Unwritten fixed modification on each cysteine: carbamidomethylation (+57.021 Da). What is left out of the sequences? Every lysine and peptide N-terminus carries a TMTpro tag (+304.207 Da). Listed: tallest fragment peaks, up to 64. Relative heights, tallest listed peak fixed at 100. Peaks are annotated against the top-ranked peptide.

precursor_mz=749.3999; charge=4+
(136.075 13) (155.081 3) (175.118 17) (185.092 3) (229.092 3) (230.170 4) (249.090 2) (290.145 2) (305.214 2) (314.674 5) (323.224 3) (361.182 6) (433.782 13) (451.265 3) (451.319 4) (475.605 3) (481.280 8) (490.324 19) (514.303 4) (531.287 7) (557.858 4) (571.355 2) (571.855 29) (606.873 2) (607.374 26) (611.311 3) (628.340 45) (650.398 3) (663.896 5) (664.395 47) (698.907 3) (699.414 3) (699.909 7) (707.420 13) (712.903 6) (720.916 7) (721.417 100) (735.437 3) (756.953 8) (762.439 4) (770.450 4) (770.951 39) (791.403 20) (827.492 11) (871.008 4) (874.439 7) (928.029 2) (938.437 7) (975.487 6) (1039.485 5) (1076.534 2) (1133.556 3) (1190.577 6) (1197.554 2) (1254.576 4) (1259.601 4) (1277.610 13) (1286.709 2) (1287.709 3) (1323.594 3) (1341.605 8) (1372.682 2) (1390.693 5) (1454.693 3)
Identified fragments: no ion series assigned
First choice: none found

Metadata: The sample was prepared from Homo sapiens. The enzyme used for digestion was trypsin. Fragmentation: HCD; instrument: Orbitrap Exploris 480.